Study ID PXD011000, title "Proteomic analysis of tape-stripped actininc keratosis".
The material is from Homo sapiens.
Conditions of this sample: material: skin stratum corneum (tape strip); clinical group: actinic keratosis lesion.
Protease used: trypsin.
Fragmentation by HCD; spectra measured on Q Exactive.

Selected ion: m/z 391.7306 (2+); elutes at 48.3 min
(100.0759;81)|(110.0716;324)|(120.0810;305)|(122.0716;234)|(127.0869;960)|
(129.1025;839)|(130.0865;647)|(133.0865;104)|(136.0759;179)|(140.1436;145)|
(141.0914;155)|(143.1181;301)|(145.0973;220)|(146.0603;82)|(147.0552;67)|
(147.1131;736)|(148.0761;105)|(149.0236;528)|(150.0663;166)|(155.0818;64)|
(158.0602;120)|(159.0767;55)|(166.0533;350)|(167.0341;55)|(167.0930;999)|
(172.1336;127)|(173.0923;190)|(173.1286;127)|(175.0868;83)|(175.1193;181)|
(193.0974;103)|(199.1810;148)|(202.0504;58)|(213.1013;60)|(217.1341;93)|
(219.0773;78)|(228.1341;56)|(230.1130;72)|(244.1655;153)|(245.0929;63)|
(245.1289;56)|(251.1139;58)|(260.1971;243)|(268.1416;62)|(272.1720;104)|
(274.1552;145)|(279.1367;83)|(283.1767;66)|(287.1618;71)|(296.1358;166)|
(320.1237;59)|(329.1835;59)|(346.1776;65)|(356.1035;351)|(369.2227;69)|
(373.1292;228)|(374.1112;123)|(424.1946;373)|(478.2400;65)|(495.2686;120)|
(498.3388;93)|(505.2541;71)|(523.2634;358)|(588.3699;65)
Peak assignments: [(110.0716, "imm. H"), (129.1025, "y(1)-H2O"), (130.0865, "y(1)-NH3"), (147.1131, "y(1)"), (167.0930, "a(1)"), (228.1341, "int. GAV"), (230.1130, "int. TGA"), (244.1655, "y(5)^2"), (260.1971, "y(2)"), (268.1416, "a(2)"), (296.1358, "b(2)"), (329.1835, "int. TGAV"), (424.1946, "b(4)"), (495.2686, "a(5)"), (505.2541, "b(5)-H2O"), (523.2634, "b(5)"), (588.3699, "y(6)")]
Possible peptides:
1. (cam)-HTGAVLK, 55%
2. H(cam)TGAVLK, 35%
Protein: Dolichyl-diphosphooligosaccharide--protein glycosyltransferase subunit 1 (RPN1, P04843); Species: Homo sapiens; Observed mass: 781.447 Da